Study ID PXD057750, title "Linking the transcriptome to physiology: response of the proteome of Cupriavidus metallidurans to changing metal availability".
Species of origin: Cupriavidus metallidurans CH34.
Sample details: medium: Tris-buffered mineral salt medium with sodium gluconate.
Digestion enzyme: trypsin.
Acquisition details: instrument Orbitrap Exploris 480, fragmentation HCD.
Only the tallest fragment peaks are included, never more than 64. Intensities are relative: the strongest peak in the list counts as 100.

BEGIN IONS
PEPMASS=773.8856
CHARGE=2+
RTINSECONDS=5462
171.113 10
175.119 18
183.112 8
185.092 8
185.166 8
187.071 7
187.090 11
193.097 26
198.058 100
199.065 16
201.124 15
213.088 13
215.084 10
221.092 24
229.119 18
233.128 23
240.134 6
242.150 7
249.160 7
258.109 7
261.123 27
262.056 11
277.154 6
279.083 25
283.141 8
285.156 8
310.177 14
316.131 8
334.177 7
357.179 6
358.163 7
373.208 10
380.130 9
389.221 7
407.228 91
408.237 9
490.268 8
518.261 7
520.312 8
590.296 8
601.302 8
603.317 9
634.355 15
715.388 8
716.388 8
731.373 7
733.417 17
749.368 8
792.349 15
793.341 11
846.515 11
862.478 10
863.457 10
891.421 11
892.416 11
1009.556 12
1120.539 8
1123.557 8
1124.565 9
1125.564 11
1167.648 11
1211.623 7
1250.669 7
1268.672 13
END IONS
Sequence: MM[Oxidation]TGTYIVNIPYK (prob. 75%) or M[Oxidation]MTGTYIVNIPYK (prob. 25%)
Positional isomers that this scan does not fully resolve.
Protein match: Extra-cytoplasmic solute receptor (bug, Q1LAU8) | Taxon: Cupriavidus metallidurans | Measured neutral mass: 1545.757 Da
Peak labels for the leading candidate:
- 215.084: b2-CH4SO
- 279.083: b2
- 310.177: y2
- 316.131: b3-CH4SO
- 380.130: b3
- 389.221: y3-H2O
- 407.228: y3
- 490.268: internal-YIVN
- 520.312: y4
- 634.355: y5
- 716.388: y6-NH3
- 733.417: y6
- 846.515: y7
- 1009.556: y8
- 1167.648: y10
- 1250.669: y11-H2O
- 1268.672: y11